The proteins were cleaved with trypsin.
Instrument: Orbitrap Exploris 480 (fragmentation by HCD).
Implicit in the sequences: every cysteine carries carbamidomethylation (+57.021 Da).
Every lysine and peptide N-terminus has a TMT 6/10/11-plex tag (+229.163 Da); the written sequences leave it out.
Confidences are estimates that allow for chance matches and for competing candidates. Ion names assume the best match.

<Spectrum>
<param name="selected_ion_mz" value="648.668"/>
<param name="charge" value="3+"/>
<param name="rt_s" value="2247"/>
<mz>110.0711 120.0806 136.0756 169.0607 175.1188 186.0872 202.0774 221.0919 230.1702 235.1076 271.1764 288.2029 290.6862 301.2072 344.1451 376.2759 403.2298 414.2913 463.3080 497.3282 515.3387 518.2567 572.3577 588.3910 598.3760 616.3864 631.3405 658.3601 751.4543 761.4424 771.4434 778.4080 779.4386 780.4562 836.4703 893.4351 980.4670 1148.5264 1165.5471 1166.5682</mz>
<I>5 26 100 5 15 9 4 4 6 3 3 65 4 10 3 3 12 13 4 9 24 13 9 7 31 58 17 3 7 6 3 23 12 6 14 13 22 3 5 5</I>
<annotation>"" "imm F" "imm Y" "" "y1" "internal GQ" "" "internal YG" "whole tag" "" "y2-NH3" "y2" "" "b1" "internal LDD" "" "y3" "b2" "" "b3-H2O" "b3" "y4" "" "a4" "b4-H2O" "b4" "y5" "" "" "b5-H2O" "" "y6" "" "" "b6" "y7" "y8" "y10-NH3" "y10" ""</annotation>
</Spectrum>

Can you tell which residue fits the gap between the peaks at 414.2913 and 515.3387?
The gap is 101.0474, which matches threonine (T), residue mass 101.0477.

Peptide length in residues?
15 residues.

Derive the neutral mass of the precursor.
First m/z − 1.00728, then × 3: 1942.982 Da.

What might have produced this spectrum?
ALTTYGQSDFLDDIR (confidence 99%)

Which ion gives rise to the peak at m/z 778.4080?
m/z 778.4080 is y6: the last 6 residues (FLDDIR), charge 1+.

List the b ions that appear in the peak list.
b1, b2, b3, b4 and b6.